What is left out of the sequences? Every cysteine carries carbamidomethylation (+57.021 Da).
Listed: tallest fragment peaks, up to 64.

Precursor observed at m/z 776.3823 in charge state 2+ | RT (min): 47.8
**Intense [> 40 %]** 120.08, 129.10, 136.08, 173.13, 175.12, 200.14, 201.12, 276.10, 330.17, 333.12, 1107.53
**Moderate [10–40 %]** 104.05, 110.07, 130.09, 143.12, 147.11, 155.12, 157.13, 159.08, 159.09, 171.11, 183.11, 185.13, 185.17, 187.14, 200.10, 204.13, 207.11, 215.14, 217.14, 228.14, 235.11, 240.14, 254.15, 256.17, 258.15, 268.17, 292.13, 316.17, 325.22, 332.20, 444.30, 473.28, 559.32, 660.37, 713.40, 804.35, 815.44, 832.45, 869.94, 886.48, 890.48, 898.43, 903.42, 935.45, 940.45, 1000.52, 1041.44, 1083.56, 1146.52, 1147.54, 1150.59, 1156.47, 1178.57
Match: FSVAM(+15.99)NANDLANLR
Confidence: near certain, 99%
Chemical formula: C65H106N20O22S
Theoretical neutral mass: 1550.7511 Da
Mass error: -0.7 ppm
Matched intensity: 18%
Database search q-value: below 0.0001
Neutral mass: 1550.750 Da
Order not fixed by the main ion series: F1-S2, V3-M5, N8-L10, A11-L13
Fragment matches: 175.12 y1; 473.28 y4; 815.44 y7; 886.48 y8; 1000.52 y9; 235.11 b2; 1083.56 y10-CH4SO; 316.17 b3-H2O; 207.11 a2; 104.05 Imm-M; 120.08 Imm-F
Probably mixed in: VGTIAGCMVTDGVIR [z=2] - 258.15 b3; 444.30 y4; 559.32 y5; 660.37 y6; 890.48 y8; 1107.53 y10; 1178.57 y11

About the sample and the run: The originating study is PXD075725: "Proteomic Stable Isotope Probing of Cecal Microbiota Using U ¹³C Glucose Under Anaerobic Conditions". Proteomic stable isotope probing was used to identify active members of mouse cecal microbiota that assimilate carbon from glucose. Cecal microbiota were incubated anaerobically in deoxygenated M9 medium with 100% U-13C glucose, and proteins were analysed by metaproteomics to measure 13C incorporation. The sample: organism: mouse cecal microbiota; treatment: 100% U-13C glucose labelling; medium: deoxygenated M9 medium with 0.3 g/L sodium thioglycolate; setting: anaerobic incubation. Proteins were cut into peptides with trypsin. The instrument in this experiment was Orbitrap Fusion Lumos; ions were fragmented by HCD.